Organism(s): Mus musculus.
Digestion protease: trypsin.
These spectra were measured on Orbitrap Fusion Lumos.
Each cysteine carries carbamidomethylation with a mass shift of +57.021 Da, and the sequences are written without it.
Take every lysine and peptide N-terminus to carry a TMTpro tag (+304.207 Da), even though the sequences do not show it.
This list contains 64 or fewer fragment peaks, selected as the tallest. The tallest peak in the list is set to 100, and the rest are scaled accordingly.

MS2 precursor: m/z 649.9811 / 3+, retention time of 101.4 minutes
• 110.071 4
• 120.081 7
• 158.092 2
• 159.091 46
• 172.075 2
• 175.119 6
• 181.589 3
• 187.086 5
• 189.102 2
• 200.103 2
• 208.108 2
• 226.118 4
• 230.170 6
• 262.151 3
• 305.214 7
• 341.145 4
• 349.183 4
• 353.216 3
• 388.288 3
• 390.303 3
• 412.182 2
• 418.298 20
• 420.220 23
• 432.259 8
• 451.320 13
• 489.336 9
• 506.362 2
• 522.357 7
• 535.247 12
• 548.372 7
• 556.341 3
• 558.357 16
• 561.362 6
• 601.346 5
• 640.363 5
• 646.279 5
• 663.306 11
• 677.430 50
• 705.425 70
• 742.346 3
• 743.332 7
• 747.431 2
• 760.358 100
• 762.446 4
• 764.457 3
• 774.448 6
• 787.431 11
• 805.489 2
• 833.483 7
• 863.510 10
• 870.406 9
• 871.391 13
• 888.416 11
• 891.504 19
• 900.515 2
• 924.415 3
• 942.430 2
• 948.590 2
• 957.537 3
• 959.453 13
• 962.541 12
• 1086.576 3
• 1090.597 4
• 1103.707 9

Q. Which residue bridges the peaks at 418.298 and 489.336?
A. The gap comes to 71.038. The residue that fits is alanine (A), residue mass 71.037.

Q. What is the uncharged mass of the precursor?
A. 1946.921 Da, the result of (m/z minus 1.00728) times 3.

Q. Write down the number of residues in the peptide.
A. Length: 14 residues.

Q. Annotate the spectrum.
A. 175.119 y1+ +R | 262.151 y2+ +S | 349.183 y3+ +S | 420.220 y4+ +A | 535.247 y5+ +D | 663.306 y6+ +Q | 760.358 y7+ +P | 888.416 y8+ +Q | 959.453 y9+ +A | 418.298 b1+ +L | 489.336 b2+ +A | 158.092 y1-NH3+ | 646.279 y6-NH3+ | 742.346 y7-H2O+ | 743.332 y7-NH3+ | 870.406 y8-H2O+ | 871.391 y8-NH3+ | 942.430 y9-NH3+ | 558.357 b3-H3PO4+ | 705.425 b4-H3PO4+ | 891.504 b5-H3PO4+ | 962.541 b6-H3PO4+ | 1090.597 b7-H3PO4+ | 390.303 a1+ | 200.103 int(AQ) | 226.118 int(QP) | 341.145 int(PQD) | 412.182 int(PQDA) | 120.081 F immonium | 159.091 W immonium | 305.214 tag ion

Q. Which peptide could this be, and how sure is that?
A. LAS(ph)FWAQPQDASSR, 0.99

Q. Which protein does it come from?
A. Acylglycerol kinase, mitochondrial (Agk, Q9ESW4), residues 282 to 295.

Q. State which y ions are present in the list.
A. y1, y2, y3, y4, y5, y6, y7, y8 and y9.

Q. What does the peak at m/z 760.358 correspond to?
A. Ion y7+ is the peak at m/z 760.358: the last 7 residues (PQDASSR), charge 1+.

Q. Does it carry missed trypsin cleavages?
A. No.